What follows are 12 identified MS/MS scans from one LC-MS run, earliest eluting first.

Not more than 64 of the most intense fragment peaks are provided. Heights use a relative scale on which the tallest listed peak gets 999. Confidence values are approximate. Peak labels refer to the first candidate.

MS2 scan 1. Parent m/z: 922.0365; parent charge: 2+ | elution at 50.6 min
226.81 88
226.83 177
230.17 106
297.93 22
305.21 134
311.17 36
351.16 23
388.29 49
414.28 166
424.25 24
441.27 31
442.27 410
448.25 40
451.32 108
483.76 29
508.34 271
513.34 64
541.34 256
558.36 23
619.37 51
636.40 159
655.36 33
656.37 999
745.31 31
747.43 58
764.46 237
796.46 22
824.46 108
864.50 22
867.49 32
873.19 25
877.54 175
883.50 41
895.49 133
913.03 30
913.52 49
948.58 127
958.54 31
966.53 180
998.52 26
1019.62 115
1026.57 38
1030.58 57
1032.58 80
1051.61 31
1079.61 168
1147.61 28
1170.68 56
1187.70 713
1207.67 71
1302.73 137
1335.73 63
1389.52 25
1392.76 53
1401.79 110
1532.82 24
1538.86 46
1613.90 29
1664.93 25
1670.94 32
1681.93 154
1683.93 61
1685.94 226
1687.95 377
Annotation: {"b3": 656.37, "y9": 1187.70, "b1": 442.27, "y2": 508.34, "b2": 541.34, "y4": 764.46, "b7": 966.53, "y5": 877.54, "b8": 1079.61, "a1": 414.28, "y3": 636.40, "y10": 1302.73, "intact tag": 305.21, "b6": 895.49, "y6": 948.58, "y7": 1019.62, "y11": 1401.79, "y1": 451.32, "b5": 824.46, "b9": 1207.67, "a2": 513.34, "b10": 1335.73, "y4-NH3": 747.43, "y9-NH3": 1170.68, "b11": 1392.76, "y3-NH3": 619.37, "precursor-NH3^2": 913.52, "b6^2": 448.25, "int(PAAA)": 311.17, "precursor-H2O^2": 913.03, "b7^2": 483.76, "int(PAAAI)": 424.25, "a5": 796.46}
ID: [TMTpro]-HVDPAAAIQQGK[TMTpro] - 99%
PTMs: a TMTpro tag on the N-terminus and a TMTpro tag on K12; Share of listed intensity explained: 73%; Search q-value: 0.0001

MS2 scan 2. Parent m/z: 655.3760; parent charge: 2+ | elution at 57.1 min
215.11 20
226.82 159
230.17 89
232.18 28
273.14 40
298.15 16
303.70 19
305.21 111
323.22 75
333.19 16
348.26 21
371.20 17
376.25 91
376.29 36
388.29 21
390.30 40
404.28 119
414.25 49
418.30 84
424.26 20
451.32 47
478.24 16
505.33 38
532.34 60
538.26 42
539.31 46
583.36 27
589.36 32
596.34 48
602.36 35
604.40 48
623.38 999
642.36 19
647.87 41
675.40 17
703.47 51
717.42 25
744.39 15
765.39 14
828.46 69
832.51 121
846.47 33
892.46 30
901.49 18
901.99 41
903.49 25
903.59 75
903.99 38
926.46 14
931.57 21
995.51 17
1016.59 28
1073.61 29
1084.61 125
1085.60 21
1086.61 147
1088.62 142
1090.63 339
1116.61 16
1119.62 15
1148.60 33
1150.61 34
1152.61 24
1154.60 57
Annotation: {"precursor-CH4SO^2": 623.38, "b5": 832.51, "intact tag": 305.21, "b1": 418.30, "a6": 903.59, "y8-CH4SO": 828.46, "b4": 703.47, "y4-CH4SO": 414.25, "b3": 604.40, "a1": 390.30, "b2": 505.33, "y8": 892.46, "b6": 931.57, "y2-NH3": 215.11, "y6-CH4SO": 642.36, "y4": 478.24}
ID: [TMTpro]-ISVVEVM[Oxidation]GR - 90%
PTMs: a TMTpro tag on the N-terminus and oxidation on M7; Share of listed intensity explained: 43%; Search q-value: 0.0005

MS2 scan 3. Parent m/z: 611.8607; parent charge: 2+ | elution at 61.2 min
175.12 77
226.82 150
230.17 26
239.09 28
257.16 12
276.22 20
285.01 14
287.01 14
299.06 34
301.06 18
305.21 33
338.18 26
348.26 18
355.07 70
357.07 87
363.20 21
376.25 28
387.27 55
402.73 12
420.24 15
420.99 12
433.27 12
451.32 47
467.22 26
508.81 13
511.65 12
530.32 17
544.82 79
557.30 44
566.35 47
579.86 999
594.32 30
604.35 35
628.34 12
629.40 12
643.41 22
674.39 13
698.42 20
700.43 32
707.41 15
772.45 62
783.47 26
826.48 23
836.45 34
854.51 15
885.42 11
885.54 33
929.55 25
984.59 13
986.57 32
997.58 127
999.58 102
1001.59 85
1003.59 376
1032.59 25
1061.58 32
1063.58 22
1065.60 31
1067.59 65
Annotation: {"precursor-CH4SO^2": 579.86, "y1": 175.12, "b5-CH4SO": 772.45, "y3": 387.27, "b5": 836.45, "intact tag": 305.21, "b6-CH4SO": 885.54, "y6": 700.43, "b3": 594.32, "b1": 376.25, "y7-CH4SO": 783.47, "b4-CH4SO": 643.41, "a1": 348.26, "b3-CH4SO": 530.32, "b4": 707.41, "y2-NH3": 257.16, "y5": 629.40}
ID: [TMTpro]-AM[Oxidation]ALELVR - 90%
PTMs: a TMTpro tag on the N-terminus and oxidation on M2; Share of listed intensity explained: 44%; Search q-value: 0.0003

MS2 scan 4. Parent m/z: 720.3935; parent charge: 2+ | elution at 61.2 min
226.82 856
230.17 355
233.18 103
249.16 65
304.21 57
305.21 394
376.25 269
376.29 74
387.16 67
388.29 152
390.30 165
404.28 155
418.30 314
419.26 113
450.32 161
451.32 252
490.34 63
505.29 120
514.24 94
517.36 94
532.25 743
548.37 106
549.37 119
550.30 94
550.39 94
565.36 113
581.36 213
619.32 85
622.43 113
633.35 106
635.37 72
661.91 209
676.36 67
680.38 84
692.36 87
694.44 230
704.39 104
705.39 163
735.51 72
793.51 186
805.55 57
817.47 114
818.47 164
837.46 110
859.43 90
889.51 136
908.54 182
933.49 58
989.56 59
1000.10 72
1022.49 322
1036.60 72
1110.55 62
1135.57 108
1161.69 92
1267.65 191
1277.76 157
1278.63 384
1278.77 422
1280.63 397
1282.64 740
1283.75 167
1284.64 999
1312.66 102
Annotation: {"y4": 532.25, "intact tag": 305.21, "y8": 1022.49, "b1": 418.30, "b3": 694.44, "b2": 581.36, "b4": 793.51, "b5": 908.54, "a1": 390.30, "y4-H2O": 514.24, "y7": 859.43, "b6": 1036.60, "y3-NH3": 387.16}
ID: [TMTpro]-IYLVDQNDR - 99%
PTMs: a TMTpro tag on the N-terminus; Share of listed intensity explained: 25%; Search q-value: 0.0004
Apparently also in the isolation window: [TMTpro]-AEQALAK[TMTpro]V (2+), giving b2 505.29, y2 550.39, b3 633.35, b4 704.39, y5 805.55, b5 817.47

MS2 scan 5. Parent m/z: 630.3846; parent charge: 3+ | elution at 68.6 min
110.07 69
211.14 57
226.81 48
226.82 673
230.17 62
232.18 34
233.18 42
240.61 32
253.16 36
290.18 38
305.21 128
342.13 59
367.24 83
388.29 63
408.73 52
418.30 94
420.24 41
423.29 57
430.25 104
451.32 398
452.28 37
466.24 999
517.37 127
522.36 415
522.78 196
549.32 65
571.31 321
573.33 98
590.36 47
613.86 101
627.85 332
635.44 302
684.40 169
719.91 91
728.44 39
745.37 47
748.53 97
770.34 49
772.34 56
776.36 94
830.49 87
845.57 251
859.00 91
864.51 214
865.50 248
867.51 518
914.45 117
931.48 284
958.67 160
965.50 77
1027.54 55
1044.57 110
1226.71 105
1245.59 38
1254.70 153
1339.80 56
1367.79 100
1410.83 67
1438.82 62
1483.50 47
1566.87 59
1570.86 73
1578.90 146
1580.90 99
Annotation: {"b5^2": 466.24, "y2": 522.36, "y1": 451.32, "b8^2": 627.85, "b7^2": 571.31, "y3": 635.44, "b5": 931.48, "y5": 845.57, "b6^2": 522.78, "b9^2": 684.40, "y6": 958.67, "b8": 1254.70, "intact tag": 305.21, "b5-NH3": 914.45, "b6": 1044.57, "a8": 1226.71, "b9": 1367.79, "b2-NH3": 573.33, "y4": 748.53, "b10^2": 719.91, "a10": 1410.83, "b10": 1438.82, "int(PED)": 342.13, "int(IP)": 211.14, "y5^2": 423.29, "b6-NH3": 1027.54, "b4^2": 408.73, "b2": 590.36, "y10^2": 728.44}
ID: [TMTpro]-ERPEDIPLLAK[TMTpro] - 99%
PTMs: a TMTpro tag on the N-terminus and a TMTpro tag on K11; Share of listed intensity explained: 59%; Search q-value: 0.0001

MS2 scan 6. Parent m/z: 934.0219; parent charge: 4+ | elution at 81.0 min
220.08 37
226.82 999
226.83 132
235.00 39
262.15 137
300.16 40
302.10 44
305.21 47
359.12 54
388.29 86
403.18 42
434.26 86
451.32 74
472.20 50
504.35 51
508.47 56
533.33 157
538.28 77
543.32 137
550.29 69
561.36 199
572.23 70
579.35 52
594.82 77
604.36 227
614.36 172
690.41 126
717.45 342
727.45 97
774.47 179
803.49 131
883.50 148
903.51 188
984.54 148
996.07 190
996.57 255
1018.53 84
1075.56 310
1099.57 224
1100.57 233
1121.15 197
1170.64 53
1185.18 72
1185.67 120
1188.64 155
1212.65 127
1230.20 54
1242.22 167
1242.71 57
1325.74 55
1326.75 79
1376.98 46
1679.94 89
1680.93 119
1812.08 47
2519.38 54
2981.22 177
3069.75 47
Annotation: {"b4": 717.45, "y11-CH4SO 13C": 1100.57, "b3": 604.36, "y11-CH4SO": 1099.57, "int(GAK[TMTpro])": 561.36, "b6": 903.51, "b5": 774.47, "y6": 614.36, "b2": 533.33, "y9-H2O": 883.50, "y10-CH4SO": 984.54, "y2": 262.15, "y5": 543.32, "y12-CH4SO": 1212.65, "int(EGAK[TMTpro])": 690.41, "y7": 727.45, "y17-CH4SO": 1679.94, "b1": 434.26, "y13-CH4SO": 1325.74, "b9-NH3": 1170.64, "intact tag": 305.21, "int(LGE)": 300.16}
ID: [TMTpro]-EVALGENGIIEGAK[TMTpro]PGTVLIDM[Oxidation]SSIAPLASR - 90%
PTMs: a TMTpro tag on the N-terminus, a TMTpro tag on K14 and oxidation on M22; Share of listed intensity explained: 42%; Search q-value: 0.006

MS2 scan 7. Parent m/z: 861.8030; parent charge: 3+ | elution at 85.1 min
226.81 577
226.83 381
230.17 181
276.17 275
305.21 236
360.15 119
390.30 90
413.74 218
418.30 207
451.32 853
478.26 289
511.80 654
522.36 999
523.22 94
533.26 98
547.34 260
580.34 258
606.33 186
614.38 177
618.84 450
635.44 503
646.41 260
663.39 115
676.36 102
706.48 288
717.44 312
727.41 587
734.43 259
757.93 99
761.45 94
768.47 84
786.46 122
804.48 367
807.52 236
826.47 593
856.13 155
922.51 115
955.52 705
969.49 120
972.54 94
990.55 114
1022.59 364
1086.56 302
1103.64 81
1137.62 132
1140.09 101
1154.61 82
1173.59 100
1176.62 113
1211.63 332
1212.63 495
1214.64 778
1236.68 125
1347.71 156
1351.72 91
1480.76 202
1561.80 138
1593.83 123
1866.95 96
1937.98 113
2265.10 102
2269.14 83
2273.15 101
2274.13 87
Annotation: {"y6^2": 511.80, "y8^2": 618.84, "b5": 804.48, "y6": 1022.59, "b4": 717.44, "y2": 276.17, "b2": 547.34, "b3": 646.41, "intact tag": 305.21, "b1": 418.30, "y10": 1480.76, "b9": 1347.71, "b11": 1561.80, "y7": 1137.62, "y8": 1236.68, "y11": 1593.83, "b5-H2O": 786.46, "y14^2": 969.49, "b6": 990.55, "y14": 1937.98, "y9^2": 676.36, "y4": 533.26, "y13": 1866.95, "b6-H2O": 972.54, "y9": 1351.72, "a1": 390.30, "b15^2": 1154.61, "b7": 1103.64}
ID: [TMTpro]-LEVASWLEDVDGK[TMTpro]QETR - 99%
PTMs: a TMTpro tag on the N-terminus and a TMTpro tag on K13; Share of listed intensity explained: 34%; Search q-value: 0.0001
Apparently also in the isolation window: [TMTpro]-GFAFVEMSTDDEAATAIAK[TMTpro] (3+), giving y1 451.32, y2 522.36, b3 580.34, y3 635.44, y4 706.48, b4 727.41, y5 807.52, b5 826.47, b6 955.52, b7 1086.56, b8 1173.59

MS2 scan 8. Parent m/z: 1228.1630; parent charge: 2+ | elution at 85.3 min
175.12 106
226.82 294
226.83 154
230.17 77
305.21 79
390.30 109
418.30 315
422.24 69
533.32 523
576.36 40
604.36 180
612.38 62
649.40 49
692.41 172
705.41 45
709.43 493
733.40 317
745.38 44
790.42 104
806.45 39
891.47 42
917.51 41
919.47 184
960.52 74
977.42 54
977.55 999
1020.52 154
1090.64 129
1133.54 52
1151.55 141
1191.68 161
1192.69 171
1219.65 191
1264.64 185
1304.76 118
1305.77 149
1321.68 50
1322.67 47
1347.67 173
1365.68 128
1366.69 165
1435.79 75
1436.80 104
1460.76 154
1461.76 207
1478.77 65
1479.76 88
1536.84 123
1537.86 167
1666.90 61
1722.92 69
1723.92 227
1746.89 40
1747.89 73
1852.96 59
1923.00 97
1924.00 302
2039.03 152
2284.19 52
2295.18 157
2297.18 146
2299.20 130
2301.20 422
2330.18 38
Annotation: {"y9": 977.55, "b2": 533.32, "y6": 709.43, "b4": 733.40, "b1": 418.30, "b11-H2O 13C": 1461.76, "precursor-NH3^2": 1219.65, "b9": 1264.64, "b6": 919.47, "b3": 604.36, "b10-H2O": 1347.67, "y6-NH3": 692.41, "y11 13C": 1192.69, "y14 13C": 1537.86, "b10 13C": 1366.69, "y11": 1191.68, "b11-H2O": 1460.76, "b7": 1020.52, "y12 13C": 1305.77, "b8": 1151.55, "y10": 1090.64, "b10": 1365.68, "y14": 1536.84, "y12": 1304.76, "a1": 390.30, "y1": 175.12, "b5": 790.42, "y13 13C": 1436.80, "y18": 1923.00, "b11 13C": 1479.76, "intact tag": 305.21, "y13": 1435.79, "y9-NH3": 960.52, "b14 13C": 1747.89, "int(PPNL)": 422.24, "y16": 1722.92, "b11": 1478.77, "y5": 612.38, "b8-H2O": 1133.54, "a4": 705.41, "a6": 891.47, "b14": 1746.89, "a3": 576.36, "y7-NH3": 806.45}
ID: [TMTpro]-LDAEGETMLTIPGNPPNLLR - 99%
PTMs: a TMTpro tag on the N-terminus; Share of listed intensity explained: 74%; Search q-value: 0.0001

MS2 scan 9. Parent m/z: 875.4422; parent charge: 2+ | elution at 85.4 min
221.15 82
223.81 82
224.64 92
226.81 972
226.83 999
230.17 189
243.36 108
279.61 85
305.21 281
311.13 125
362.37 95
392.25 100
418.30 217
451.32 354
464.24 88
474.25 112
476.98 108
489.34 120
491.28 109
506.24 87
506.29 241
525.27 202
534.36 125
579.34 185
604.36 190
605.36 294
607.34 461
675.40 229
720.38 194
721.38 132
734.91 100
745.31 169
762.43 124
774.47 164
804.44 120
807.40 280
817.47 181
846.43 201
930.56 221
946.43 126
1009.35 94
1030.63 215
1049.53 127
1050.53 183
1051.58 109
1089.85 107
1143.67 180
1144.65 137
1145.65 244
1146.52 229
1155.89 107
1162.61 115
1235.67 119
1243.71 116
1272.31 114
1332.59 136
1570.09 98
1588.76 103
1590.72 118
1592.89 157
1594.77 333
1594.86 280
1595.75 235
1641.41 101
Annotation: {"intact tag": 305.21, "b4": 675.40, "y9": 1146.52, "b1": 418.30, "b3": 604.36, "y11": 1332.59, "y7": 946.43, "b5": 804.44, "b2": 489.34}
ID: [TMTpro]-LADAEFFFNTDR - 90%
PTMs: a TMTpro tag on the N-terminus; Share of listed intensity explained: 14%; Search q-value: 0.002

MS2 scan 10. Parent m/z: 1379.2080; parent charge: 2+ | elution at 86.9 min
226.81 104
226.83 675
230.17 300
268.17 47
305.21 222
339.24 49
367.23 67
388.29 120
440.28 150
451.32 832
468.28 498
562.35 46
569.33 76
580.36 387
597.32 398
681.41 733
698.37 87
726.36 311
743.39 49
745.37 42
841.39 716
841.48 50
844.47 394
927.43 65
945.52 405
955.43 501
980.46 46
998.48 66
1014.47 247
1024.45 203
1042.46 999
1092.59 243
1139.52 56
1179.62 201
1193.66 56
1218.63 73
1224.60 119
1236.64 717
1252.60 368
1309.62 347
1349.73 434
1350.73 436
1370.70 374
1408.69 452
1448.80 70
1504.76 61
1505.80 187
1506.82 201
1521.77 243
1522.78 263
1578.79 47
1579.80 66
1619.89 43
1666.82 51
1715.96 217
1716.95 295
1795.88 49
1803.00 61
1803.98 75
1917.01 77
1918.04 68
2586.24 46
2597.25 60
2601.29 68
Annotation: {"b6": 1042.46, "y1": 451.32, "y3": 681.41, "y8": 1236.64, "b4": 841.39, "b5": 955.43, "b1": 468.28, "b10": 1408.69, "y9 13C": 1350.73, "y9": 1349.73, "y5": 945.52, "b2": 597.32, "y4": 844.47, "y2": 580.36, "precursor-NH3^2": 1370.70, "b8": 1252.60, "b9": 1309.62, "b3": 726.36, "y13 13C": 1716.95, "b11 13C": 1522.78, "a6": 1014.47, "y6": 1092.59, "b11": 1521.77, "intact tag": 305.21, "y13": 1715.96, "b6-H2O": 1024.45, "y7": 1179.62, "y11": 1505.80, "a1": 440.28, "a8": 1224.60, "a3": 698.37, "y15": 1917.01, "a2": 569.33, "y8-H2O": 1218.63, "y10": 1448.80, "int(PLGV)": 367.23, "b12 13C": 1579.80, "a5": 927.43, "b11-NH3": 1504.76, "b7": 1139.52, "b14-NH3": 1795.88, "b12": 1578.79, "int(PLG)": 268.17, "y2-H2O": 562.35}
ID: [TMTpro]-YEEDNSPLGVIGSFTYTEK[TMTpro] - 99%
PTMs: a TMTpro tag on the N-terminus and a TMTpro tag on K19; Share of listed intensity explained: 85%; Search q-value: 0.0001

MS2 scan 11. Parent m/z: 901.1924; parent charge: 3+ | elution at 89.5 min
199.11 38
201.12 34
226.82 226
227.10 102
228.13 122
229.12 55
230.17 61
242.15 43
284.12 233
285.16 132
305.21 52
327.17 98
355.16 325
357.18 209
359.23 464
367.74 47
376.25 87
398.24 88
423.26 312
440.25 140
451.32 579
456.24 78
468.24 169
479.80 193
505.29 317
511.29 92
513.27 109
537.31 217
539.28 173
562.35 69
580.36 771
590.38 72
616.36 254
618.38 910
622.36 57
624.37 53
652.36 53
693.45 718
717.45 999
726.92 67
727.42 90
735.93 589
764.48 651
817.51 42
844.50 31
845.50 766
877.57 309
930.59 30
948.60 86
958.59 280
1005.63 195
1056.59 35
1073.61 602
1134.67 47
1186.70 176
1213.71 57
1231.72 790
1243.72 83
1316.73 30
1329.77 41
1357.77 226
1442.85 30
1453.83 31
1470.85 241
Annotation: {"b4": 717.45, "b3": 618.38, "y9": 1231.72, "y2": 580.36, "b5": 845.50, "y3": 693.45, "y4": 764.48, "b7": 1073.61, "y1": 451.32, "int(PEGA)": 355.16, "b2": 505.29, "y5": 877.57, "b6": 958.59, "y9^2": 616.36, "b11": 1470.85, "int(PEG)": 284.12, "b10": 1357.77, "int(QLD)": 357.18, "y7": 1005.63, "b8": 1186.70, "int(PEGALA)": 539.28, "int(PEGAL)": 468.24, "int(LGN)": 285.16, "int(VQ)": 228.13, "int(PE)": 227.10, "int(LGNL)": 398.24, "b1": 376.25, "y6": 948.60, "b9": 1243.72, "int(VQLD)": 456.24, "a3": 590.38, "y2-H2O": 562.35, "y9-H2O": 1213.71, "int(LD)": 229.12, "intact tag": 305.21, "y8": 1134.67, "int(QL)": 242.15, "a5": 817.51, "a10": 1329.77, "int(PE-CO)": 199.11, "b7-NH3": 1056.59, "int(LD-CO)": 201.12, "b11-NH3": 1453.83, "a11": 1442.85, "y6-H2O": 930.59}
ID: [TMTpro]-AEIVQLDLGNLPEGALALEK[TMTpro] - 99%
PTMs: a TMTpro tag on the N-terminus and a TMTpro tag on K20; Share of listed intensity explained: 79%; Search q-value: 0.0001

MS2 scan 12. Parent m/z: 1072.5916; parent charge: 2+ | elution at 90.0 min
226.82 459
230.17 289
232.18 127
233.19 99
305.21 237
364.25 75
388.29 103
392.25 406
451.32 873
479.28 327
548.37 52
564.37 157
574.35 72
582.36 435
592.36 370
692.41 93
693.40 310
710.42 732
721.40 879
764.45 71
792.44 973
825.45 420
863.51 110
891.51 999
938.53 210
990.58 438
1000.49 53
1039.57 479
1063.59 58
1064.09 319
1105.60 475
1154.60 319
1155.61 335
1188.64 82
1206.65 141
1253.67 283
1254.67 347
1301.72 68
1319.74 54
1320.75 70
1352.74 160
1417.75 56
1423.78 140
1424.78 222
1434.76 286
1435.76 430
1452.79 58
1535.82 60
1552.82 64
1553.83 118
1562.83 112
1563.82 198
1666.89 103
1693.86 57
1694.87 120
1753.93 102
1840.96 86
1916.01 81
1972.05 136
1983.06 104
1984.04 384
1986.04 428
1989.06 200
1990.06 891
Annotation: {"b6": 891.51, "b5": 792.44, "b4": 721.40, "y1": 451.32, "y3": 710.42, "y6": 1039.57, "b8": 1105.60, "b7": 990.58, "y2": 582.36, "b11 13C": 1435.76, "y4": 825.45, "b1": 392.25, "b3": 592.36, "y8 13C": 1254.67, "y7 13C": 1155.61, "b2": 479.28, "y7": 1154.60, "y3-NH3": 693.40, "b11": 1434.76, "y8": 1253.67, "intact tag": 305.21, "y10 13C": 1424.78, "y5": 938.53, "b12 13C": 1563.82, "y9": 1352.74, "a3": 564.37, "b9": 1206.65, "y10": 1423.78, "y11 13C": 1553.83, "b12": 1562.83, "a6": 863.51, "y3-H2O": 692.41, "b9-H2O": 1188.64, "a1": 364.25, "b3-H2O": 574.35, "a5": 764.45, "b10 13C": 1320.75, "b10-H2O": 1301.72, "y11": 1552.82, "precursor-H2O^2": 1063.59, "b13": 1693.86, "b10": 1319.74}
ID: [TMTpro]-SSLEAVVDTLDQMK[TMTpro] - 99%
PTMs: a TMTpro tag on the N-terminus and a TMTpro tag on K14; Share of listed intensity explained: 75%; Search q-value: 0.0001

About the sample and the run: The protease here was trypsin. Data were collected on Orbitrap Fusion Lumos.